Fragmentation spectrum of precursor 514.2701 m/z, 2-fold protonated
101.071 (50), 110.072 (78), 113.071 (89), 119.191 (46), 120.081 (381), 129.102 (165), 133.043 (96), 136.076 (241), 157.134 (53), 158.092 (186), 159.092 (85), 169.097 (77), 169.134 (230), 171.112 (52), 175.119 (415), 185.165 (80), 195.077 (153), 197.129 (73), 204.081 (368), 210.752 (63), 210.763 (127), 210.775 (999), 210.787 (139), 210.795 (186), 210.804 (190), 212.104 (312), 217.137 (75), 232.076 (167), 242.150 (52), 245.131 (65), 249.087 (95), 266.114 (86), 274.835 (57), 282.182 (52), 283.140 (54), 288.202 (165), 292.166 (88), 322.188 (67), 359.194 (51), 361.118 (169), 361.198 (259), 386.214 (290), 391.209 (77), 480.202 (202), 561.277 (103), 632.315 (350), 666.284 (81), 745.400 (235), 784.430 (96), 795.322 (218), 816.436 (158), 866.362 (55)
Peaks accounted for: 158.092: y1-NH3 | 159.092: Imm-W | 175.119: y1 | 195.077: b2-NH3 | 212.104: b2 | 266.114: b3-NH3 | 282.182: internal PAL | 283.140: b3 | 361.198: y2 | 561.277: y4 | 632.315: y5 | 745.400: y6 | 816.436: y7
Proposed peptide: NPALAAEWR [high, 99%]
Modifications: none | Chemical formula: C46H70N14O13 | Mass error: +0.9 ppm | Intensity explained: 30% | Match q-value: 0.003 | Neutral mass: 1026.526 Da

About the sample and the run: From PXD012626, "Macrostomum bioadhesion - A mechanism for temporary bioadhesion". Material from Macrostomum lignano was analysed. Recorded for this sample: strain: DV1; material: tail tissue; extract: deglycosylated. For digestion, trypsin was used. Note that the data were acquired on Q Exactive with HCD fragmentation.